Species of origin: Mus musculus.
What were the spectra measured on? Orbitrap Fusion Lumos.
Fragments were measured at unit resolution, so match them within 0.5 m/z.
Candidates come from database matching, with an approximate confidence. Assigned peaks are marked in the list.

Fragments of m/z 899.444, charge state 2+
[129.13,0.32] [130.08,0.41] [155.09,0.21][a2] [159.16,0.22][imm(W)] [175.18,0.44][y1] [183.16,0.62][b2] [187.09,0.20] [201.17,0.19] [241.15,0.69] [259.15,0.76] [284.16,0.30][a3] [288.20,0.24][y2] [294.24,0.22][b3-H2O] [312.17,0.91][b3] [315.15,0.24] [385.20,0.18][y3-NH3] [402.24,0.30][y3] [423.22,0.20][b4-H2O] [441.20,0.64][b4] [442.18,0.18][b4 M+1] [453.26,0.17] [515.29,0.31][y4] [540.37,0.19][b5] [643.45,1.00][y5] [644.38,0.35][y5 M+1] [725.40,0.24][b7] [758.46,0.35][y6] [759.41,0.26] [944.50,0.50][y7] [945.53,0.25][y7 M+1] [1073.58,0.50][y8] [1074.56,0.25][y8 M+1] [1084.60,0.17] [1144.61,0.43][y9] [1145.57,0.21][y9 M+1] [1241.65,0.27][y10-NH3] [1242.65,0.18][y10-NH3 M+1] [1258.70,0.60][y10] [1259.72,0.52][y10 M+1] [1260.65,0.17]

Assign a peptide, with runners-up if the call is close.
[Gln->pyro-Glu]-QAEEVNAEWDKLNLR [99%]

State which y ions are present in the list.
y1, y2, y3, y4, y5, y6, y7, y8, y9 and y10.

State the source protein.
Dystrophin (Dmd, P11531), residues 2900 to 2914.

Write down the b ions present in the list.
b2, b3, b4, b5 and b7.

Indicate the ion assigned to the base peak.
At m/z 643.45: y5, corresponding to the last 5 residues (KLNLR), charge 1+.